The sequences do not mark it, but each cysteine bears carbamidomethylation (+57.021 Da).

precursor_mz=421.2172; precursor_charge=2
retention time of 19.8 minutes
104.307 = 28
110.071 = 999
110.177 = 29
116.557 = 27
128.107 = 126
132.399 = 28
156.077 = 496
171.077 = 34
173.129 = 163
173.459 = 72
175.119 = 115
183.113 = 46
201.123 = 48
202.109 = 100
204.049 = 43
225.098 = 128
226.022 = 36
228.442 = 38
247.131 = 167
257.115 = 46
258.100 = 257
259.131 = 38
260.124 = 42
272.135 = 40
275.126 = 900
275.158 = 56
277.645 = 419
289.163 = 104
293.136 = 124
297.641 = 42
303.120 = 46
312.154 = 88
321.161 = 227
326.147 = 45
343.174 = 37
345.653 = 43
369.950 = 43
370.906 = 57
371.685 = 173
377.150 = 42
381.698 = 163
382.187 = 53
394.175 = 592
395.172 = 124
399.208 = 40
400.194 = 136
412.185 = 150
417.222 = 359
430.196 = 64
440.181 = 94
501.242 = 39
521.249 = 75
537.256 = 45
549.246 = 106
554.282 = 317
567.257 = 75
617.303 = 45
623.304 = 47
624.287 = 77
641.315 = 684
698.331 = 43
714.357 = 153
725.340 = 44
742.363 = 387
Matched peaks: 175.119 (y_1) | 289.163 (y_2) | 417.222 (y_3) | 554.282 (y_4) | 277.645 (y_4²⁺) | 641.315 (y_5) | 321.161 (y_5²⁺) | 742.363 (y_6) | 371.685 (y_6²⁺) | 201.123 (b_2) | 272.135 (y_2-NH3) | 400.194 (y_3-NH3) | 537.256 (y_4-NH3) | 623.304 (y_5-H2O) | 624.287 (y_5-NH3) | 312.154 (y_5-H2O²⁺) | 725.340 (y_6-NH3) | 183.113 (b_2-H2O) | 173.129 (a_2) | 225.098 (internal-SH) | 326.147 (internal-TSH) | 110.071 (immonium H)
Peptide: VTSHQNR [99%]
Modified residues: none
Formula: C33H56N14O12
Precursor error: -0.4 ppm
Backbone bonds with an ion: 6 of 6
Source protein: Ubiquitin-like modifier-activating enzyme 1 (UBA1, P22314)
Residues: 545-551
Neutral mass: 840.420 Da
Stretches of unproven order: none

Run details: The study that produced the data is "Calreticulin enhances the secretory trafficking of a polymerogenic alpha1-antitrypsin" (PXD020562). Organism(s): Homo sapiens. The sample: strain: Huh7.5; material: hepatoma cells; treatment: transfected with eYFP-ATZ; extract: GFP-Trap pull-down of eYFP-ATZ. The proteins had been digested by trypsin. The technique used to fragment the peptides was HCD.